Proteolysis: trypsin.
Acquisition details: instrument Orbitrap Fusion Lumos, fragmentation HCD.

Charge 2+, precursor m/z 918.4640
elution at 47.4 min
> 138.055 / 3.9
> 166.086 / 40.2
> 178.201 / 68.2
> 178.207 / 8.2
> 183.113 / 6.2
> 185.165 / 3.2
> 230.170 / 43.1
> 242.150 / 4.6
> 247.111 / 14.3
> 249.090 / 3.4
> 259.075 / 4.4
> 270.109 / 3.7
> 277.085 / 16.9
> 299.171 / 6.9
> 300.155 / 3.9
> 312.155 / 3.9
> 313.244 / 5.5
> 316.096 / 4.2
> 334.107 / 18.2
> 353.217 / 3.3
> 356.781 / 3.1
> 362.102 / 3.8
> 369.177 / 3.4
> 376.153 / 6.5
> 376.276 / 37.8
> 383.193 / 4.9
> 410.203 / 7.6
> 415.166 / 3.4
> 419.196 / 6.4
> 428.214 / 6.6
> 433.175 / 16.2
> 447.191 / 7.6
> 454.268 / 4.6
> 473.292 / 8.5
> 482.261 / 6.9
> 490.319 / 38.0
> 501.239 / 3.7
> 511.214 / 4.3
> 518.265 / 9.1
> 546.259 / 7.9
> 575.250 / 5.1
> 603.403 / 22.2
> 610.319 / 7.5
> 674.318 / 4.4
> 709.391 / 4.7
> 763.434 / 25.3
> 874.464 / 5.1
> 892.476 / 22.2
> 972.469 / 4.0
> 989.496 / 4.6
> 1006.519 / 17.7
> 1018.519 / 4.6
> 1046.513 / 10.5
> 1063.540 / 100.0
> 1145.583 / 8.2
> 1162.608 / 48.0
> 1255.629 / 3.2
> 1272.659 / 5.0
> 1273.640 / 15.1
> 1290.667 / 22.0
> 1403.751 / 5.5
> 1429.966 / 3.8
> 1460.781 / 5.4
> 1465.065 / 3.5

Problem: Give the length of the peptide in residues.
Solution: Residue count: 14.

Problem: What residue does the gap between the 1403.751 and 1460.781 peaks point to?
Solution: Observed 57.030, residue mass 57.021, matched to glycine (G).

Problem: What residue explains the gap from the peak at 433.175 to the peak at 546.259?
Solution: The gap equals 113.084 and corresponds to leucine or isoleucine (L/I), which has a residue mass of 113.084.

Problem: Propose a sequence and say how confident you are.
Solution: {"VM(ox)EGLQVGNEC(cam)LNK(tmt)": "99%"}

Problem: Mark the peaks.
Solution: b2-CH4SO 183.113; cleaved tag 230.170; int(LQ) 242.150; b2 247.111; int(M(ox)E-CO) 249.090; int(M(ox)E-H2O) 259.075; int(M(ox)E) 277.085; int(GLQ) 299.171; int(EGL) 300.155; b3-CH4SO 312.155; int(M(ox)EG-H2O) 316.096; int(M(ox)EG) 334.107; b4-CH4SO 369.177; b3 376.153; y1 376.276; b4-H2O 415.166; int(EGLQ) 428.214; b4 433.175; int(M(ox)EGL) 447.191; y2-NH3 473.292; b5-CH4SO 482.261; y2 490.319; a5 518.265; b5 546.259; y3 603.403; b6-CH4SO 610.319; b6 674.318; b7-CH4SO 709.391; y4 763.434; y5-H2O 874.464; y5 892.476; y6-NH3 989.496; y6 1006.519; y7-NH3 1046.513; y7 1063.540; y8-NH3 1145.583; y8 1162.608; y9-H2O 1272.659; y9-NH3 1273.640; y9 1290.667; y10 1403.751; y11 1460.781

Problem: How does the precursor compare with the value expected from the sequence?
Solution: The error is +0.8 ppm relative to the theoretical m/z of 918.4633.

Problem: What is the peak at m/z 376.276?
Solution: What appears at m/z 376.276 is y1, namely the last residue (K), charge 1+.

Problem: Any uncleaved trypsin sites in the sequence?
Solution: It has none.

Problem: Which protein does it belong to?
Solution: Charged multivesicular body protein 6 (Chmp6, P0C0A3), residues 100 to 113.